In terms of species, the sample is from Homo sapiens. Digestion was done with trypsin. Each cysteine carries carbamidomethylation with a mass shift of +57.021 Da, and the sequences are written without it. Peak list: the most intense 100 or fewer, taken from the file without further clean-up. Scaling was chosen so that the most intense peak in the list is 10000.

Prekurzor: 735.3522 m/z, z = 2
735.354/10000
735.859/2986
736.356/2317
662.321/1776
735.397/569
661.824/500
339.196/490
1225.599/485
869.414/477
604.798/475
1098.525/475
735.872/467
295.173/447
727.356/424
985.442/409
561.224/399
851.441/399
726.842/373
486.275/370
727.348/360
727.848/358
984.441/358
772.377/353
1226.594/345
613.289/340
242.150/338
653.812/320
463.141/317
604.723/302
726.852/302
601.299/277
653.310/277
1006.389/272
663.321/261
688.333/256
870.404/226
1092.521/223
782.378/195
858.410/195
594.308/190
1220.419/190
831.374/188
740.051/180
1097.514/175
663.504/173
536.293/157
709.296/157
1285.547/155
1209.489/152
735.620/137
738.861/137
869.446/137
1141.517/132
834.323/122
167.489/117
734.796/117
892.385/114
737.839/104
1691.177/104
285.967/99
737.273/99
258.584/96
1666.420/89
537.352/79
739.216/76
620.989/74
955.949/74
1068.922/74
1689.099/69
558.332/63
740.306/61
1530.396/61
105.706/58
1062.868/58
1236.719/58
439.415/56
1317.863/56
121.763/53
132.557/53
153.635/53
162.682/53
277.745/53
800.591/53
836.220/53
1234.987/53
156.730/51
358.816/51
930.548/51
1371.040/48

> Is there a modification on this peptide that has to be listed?
No modifications to list.

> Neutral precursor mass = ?
(m/z − 1.00728) × 2 = 1468.690 Da.

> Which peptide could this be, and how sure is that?
FPQLDSTSFANSR (0.99)

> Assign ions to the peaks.
y5 at 594.308 | y7 +TS at 782.378 | y8 +S at 869.414 | y9 +D at 984.441 | y10 +L at 1097.514 | y11 +Q at 1225.599 | y11++ at 613.289 | y12++ +P at 661.824 | b4 at 486.275 | b5 +D at 601.299 | b6 +S at 688.333 | y12-NH3++ at 653.310 | b8-H2O at 858.410 | parent-NH3++ at 726.842 | parent++ at 735.354 | y12-NH3++ M+1 at 653.812 | parent-NH3++ M+1 at 727.348 | parent-NH3++ M+2 at 727.848 | parent++ M+1 at 735.859 | parent++ M+2 at 736.356 | y9 M+1 at 985.442 | y11 M+1 at 1226.594